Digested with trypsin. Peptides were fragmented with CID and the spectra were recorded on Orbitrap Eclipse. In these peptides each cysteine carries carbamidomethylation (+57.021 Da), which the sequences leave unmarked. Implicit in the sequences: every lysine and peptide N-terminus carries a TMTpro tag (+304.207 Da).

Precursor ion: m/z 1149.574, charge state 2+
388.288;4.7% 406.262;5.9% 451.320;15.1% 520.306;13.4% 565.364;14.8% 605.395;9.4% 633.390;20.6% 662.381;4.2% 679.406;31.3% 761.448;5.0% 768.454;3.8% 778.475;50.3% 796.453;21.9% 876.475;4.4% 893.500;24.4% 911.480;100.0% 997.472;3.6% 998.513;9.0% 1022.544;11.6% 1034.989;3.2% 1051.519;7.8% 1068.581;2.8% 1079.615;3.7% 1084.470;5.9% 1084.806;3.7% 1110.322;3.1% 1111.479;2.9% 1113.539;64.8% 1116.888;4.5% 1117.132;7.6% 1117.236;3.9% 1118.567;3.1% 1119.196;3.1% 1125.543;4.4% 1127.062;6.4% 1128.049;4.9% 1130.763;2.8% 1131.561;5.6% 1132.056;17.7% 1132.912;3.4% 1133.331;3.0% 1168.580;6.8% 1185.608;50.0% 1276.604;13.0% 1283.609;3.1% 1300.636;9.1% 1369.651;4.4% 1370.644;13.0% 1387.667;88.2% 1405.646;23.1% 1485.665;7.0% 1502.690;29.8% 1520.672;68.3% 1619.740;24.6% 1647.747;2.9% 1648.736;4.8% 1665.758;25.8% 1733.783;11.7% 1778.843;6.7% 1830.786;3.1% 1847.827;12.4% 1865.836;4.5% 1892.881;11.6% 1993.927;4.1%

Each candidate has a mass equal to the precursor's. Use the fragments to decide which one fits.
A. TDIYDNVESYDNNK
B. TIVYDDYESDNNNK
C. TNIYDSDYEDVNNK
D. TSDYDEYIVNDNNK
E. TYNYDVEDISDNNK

C fits best.

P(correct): 99%
Peaks accounted for:
406.262 b1
451.320 y1
520.306 b2
565.364 y2
605.395 a3
633.390 b3
662.381 y3-NH3
679.406 y3
761.448 y4-NH3
768.454 a4
778.475 y4
796.453 b4
876.475 y5-NH3
893.500 y5
911.480 b5
998.513 b6
1022.544 y6
1113.539 b7
1168.580 y7-NH3
1185.608 y7
1276.604 b8
1283.609 y8-NH3
1300.636 y8
1369.651 y9-H2O
1370.644 y9-NH3
1387.667 y9
1405.646 b9
1485.665 y10-NH3
1502.690 y10
1520.672 b10
1619.740 b11
1647.747 y11-H2O
1648.736 y11-NH3
1665.758 y11
1733.783 b12
1778.843 y12
1830.786 b13-NH3
1847.827 b13
1892.881 y13